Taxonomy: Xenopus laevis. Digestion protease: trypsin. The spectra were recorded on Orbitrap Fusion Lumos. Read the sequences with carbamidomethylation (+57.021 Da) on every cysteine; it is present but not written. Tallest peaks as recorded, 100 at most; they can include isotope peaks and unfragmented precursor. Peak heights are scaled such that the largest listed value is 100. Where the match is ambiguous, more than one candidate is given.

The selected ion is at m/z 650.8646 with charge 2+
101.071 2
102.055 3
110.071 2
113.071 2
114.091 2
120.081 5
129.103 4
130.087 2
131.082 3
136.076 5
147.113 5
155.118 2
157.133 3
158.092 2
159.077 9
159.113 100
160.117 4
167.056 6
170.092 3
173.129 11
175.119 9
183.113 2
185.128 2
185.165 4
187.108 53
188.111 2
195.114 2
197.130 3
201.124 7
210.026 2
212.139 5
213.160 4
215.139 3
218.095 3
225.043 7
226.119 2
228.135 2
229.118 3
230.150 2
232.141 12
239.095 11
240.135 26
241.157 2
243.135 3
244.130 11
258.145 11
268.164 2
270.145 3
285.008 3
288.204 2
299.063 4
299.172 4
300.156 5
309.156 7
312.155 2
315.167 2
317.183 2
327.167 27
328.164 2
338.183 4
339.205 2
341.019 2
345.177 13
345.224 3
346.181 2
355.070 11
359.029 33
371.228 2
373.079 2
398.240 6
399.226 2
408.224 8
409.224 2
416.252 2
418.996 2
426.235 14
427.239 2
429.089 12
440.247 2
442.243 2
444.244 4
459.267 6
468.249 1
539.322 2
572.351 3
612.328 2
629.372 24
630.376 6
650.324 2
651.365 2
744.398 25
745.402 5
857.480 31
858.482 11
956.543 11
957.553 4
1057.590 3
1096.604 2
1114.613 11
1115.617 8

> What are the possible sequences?
SVGTVLDGLNIGR 99%

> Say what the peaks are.
mz,ion
131.082,int. GT-CO
158.092,y1-NH3+
159.077,int. GT
159.113,a2+
160.117,a2+ isotope
173.129,int. TV-CO
175.119,y1+
183.113,int. TV-H2O
185.165,int. VL-CO
187.108,b2+
188.111,b2+ isotope
201.124,int. TV
213.160,int. VL
226.119,b3-H2O+
228.135,int. LN
229.118,int. LD
232.141,y2+
240.135,int. VGT-H2O
244.130,b3+
258.145,int. VGT
317.183,a4+
327.167,b4-H2O+
345.177,b4+
345.224,y3+
346.181,b4+ isotope
371.228,int. GTVL
398.240,int. GLNI
399.226,int. LDGL
416.252,a5+
426.235,b5-H2O+
427.239,b5-H2O+ isotope
442.243,y4-NH3+
444.244,b5+
459.267,y4+
539.322,b6-H2O+
572.351,y5+
629.372,y6+
630.376,y6+ isotope
744.398,y7+
745.402,y7+ isotope
857.480,y8+
858.482,y8+ isotope
956.543,y9+
957.553,y9+ isotope
1057.590,y10+
1096.604,y11-H2O+
1114.613,y11+
1115.617,y11+ isotope

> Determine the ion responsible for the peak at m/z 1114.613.
m/z 1114.613 is labelled y11+, which refers to the last 11 residues (GTVLDGLNIGR), charge 1+.

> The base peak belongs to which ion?
Peak at m/z 159.113, assigned a2+: the first 2 residues (SV), charge 1+, minus CO.

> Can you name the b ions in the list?
b2, b3, b4 and b5.